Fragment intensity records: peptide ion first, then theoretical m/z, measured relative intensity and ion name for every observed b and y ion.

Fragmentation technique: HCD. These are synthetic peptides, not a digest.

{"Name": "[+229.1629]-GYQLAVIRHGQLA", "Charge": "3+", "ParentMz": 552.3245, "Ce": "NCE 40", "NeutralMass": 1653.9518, "peaks": [[203.139,12,"y2"],[287.192,7,"b1"],[450.255,33,"b2"],[525.278,7,"y5"],[565.848,18,"b8^2+"],[578.314,100,"b3"],[634.377,10,"b9^2+"],[662.888,23,"b10^2+"],[691.398,43,"b4"],[726.917,35,"b11^2+"],[762.435,35,"b5"],[794.463,16,"y7"],[861.503,11,"b6"],[893.532,27,"y8"],[964.569,16,"y9"],[974.587,5,"b7"]]}

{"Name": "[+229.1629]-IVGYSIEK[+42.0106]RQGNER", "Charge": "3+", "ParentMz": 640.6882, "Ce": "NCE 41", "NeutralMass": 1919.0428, "peaks": [[175.119,100,"y1"],[304.162,10,"y2"],[343.254,77,"b1"],[380.196,4,"y6^2+"],[418.204,5,"y3"],[442.323,38,"b2"],[465.249,66,"y7^2+"],[475.226,35,"y4"],[499.344,83,"b3"],[529.771,3,"y8^2+"],[603.284,40,"y5"],[629.829,4,"y10^2+"],[659.390,5,"b9^2+"],[662.407,55,"b4"],[711.360,5,"y11^2+"],[739.871,14,"y12^2+"],[749.440,64,"b5"],[751.930,2,"b11^2+"],[759.386,3,"y6"],[789.405,26,"y13^2+"],[808.952,5,"b12^2+"],[862.524,9,"b6"],[873.473,10,"b13^2+"],[929.491,3,"y7"],[991.566,13,"b7"],[1421.713,4,"y11"]]}

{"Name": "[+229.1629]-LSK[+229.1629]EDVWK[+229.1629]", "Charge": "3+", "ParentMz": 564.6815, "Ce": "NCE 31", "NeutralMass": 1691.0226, "peaks": [[343.254,6,"b1"],[376.276,9,"y1"],[394.276,4,"b3^2+"],[458.797,9,"b4^2+"],[516.310,100,"b5^2+"],[562.355,13,"y2"],[565.845,9,"b6^2+"],[631.879,4,"y6^2+"],[658.884,7,"b7^2+"],[661.423,44,"y3"],[675.395,17,"y7^2+"],[776.450,6,"y4"],[905.493,2,"y5"]]}